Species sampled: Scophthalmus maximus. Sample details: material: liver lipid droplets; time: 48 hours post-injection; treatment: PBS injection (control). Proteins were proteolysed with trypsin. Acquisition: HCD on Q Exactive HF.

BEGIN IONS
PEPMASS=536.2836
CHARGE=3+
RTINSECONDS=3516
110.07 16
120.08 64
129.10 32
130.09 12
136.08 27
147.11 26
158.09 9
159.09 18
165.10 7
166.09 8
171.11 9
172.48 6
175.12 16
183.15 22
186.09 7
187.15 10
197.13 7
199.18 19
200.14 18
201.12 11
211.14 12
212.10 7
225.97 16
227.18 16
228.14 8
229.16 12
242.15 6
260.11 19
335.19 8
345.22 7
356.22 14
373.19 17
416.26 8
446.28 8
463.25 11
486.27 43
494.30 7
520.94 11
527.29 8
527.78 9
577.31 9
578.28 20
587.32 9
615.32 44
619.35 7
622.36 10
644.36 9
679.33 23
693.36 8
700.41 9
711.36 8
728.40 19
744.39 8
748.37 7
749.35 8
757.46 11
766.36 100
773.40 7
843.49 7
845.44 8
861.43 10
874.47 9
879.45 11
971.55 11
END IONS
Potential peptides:
- MQLLEIISTDQTSK (near certain, 99%)
PTMs: none
Formula: C68H119N17O25S
Theoretical neutral mass: 1605.8284 Da
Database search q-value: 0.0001
Order taken from the database: M1-Q2, L4-E5, T12-S13
Peak identities:
129.10 y_1-18
130.09 y_1-17
147.11 y_1
199.18 internal LL-28
201.12 internal IS
227.18 internal LL
242.15 internal QL
260.11 b_2
335.19 y_3
356.22 internal LLE
373.19 b_3
463.25 y_4
578.28 y_5
587.32 a_5
615.32 b_5
679.33 y_6
700.41 a_6
728.40 b_6
766.36 y_7
861.43 y_8-18
879.45 y_8